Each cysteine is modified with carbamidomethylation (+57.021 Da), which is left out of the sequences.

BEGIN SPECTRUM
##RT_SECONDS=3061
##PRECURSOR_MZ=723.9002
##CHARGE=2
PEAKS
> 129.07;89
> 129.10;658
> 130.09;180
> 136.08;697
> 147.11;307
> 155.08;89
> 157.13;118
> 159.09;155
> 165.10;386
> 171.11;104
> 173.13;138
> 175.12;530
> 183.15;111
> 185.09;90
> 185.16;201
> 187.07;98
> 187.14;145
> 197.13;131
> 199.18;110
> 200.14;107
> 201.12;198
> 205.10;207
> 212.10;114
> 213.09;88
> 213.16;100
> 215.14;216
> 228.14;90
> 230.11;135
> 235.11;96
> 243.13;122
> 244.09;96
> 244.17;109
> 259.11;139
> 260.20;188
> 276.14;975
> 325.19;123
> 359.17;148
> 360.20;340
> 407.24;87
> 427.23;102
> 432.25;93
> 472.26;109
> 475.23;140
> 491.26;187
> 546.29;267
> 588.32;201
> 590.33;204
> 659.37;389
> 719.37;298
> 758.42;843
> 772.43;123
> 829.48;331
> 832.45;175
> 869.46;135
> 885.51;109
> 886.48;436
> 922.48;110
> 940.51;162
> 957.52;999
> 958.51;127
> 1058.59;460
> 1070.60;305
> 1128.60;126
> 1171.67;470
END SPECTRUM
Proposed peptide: FQLTQAVLNGDLK [99%]
Modified residues: none | Elemental formula: C65H107N17O20 | Calculated monoisotopic mass: 1445.7878 Da | Backbone bonds with an ion: 9 of 12 | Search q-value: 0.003 | Cleavage: one end was not made by the enzyme | Order not fixed by the main ion series: F1-Q2, A6-V7, G10-D11
Annotation: y9+ = 957.52, b2+ = 276.14, y1-H2O+ = 129.10, y11+ = 1171.67, y10+ = 1058.59, y6+ = 659.37, y8+ = 829.48, y1+ = 147.11, y5+ = 546.29, y2+ = 260.20, y1-NH3+ = 130.09, y9-NH3+ = 940.51, b2-NH3+ = 259.11, b4-H2O+ = 472.26, y4+ = 432.25

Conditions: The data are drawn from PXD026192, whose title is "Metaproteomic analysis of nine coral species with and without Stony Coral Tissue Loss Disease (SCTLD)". Experimental condition: organism: Meandrina meandrites; material: coral nubbin (tissue with skeleton). The proteins had been digested by trypsin. For these measurements the instrument was Orbitrap Fusion Lumos.